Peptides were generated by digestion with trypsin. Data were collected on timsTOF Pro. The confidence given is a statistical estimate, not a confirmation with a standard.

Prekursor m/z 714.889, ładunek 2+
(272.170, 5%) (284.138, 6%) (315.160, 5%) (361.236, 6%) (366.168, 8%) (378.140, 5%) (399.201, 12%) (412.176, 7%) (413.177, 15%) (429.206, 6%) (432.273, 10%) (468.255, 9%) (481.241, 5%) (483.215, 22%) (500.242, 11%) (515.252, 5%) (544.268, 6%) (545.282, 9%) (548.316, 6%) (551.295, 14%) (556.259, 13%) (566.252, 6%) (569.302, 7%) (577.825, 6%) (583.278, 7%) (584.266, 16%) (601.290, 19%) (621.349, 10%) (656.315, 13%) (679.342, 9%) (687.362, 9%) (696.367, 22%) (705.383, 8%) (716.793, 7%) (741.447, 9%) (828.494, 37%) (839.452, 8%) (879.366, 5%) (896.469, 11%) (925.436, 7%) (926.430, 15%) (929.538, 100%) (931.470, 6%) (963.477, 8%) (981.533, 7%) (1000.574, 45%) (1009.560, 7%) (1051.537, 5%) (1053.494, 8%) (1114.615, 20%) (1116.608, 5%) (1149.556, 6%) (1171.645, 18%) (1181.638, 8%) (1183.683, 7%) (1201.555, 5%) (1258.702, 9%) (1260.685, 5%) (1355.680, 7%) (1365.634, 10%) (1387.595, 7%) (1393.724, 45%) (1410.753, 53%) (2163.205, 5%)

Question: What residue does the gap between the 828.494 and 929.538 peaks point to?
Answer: Here the gap is 101.044, a match for threonine (T) with its residue mass of 101.048.

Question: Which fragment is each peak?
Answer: 284.138 (int PW); 315.160 (b4); 412.176 (b5-NH3); 429.206 (b5); 432.273 (y4); 468.255 (int IPWA); 483.215 (b6-NH3); 500.242 (b6); 569.302 (int PWAIT); 583.278 (b7-H2O); 584.266 (b7-NH3); 601.290 (b7); 696.367 (b8-H2O); 828.494 (y7); 929.538 (y8); 1000.574 (y9); 1114.615 (y10); 1171.645 (y11)

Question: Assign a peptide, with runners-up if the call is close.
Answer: GLSGNATIPWAITK (0.99)

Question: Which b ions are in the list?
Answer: b4, b5, b6 and b7.

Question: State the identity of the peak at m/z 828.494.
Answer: The ion y7 gives the peak at m/z 828.494; it corresponds to the last 7 residues (IPWAITK), charge 1+.

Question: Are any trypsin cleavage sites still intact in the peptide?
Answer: Zero.

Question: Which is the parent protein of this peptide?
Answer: Actin cytoskeleton-regulatory complex protein PAN1 (PDIGIT_LOCUS14831, A0A9W4XWY8), residues 409 to 422.